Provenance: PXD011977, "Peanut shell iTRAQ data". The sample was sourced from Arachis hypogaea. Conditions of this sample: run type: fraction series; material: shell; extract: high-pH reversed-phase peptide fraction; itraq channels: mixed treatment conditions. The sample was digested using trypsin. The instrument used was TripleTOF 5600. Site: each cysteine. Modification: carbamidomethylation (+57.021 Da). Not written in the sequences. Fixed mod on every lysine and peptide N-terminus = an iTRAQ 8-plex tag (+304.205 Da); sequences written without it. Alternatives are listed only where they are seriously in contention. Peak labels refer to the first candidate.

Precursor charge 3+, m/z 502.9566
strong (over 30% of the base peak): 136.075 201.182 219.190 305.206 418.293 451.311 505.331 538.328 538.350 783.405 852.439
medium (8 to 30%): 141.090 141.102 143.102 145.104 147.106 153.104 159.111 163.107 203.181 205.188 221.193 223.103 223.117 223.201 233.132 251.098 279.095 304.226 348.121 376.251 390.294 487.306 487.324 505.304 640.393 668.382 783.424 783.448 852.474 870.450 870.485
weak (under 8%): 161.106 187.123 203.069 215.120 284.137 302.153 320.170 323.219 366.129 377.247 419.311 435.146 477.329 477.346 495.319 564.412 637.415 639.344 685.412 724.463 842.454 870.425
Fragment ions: 136.08 Y immonium, 279.10 internal YN(deam), 348.12 internal SYN(deam)-H2O, 366.13 internal SYN(deam), 390.29 a1, 418.29 b1, 451.31 y1, 477.33 a2, 487.32 b2-H2O, 505.33 b2, 538.35 y2, 637.42 y3, 640.39 a3, 668.38 b3, 724.46 y4, 783.42 b4, 842.45 a5, 852.44 b5-H2O, 870.45 b5
Top hit: ISYN(deam)SVSK, probability 0.99
Formula: C53[13C]14H111N15[15N]2O21
Error: -4.7 ppm
Share of listed intensity explained: 46%
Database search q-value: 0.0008
Measured neutral mass: 1505.848 Da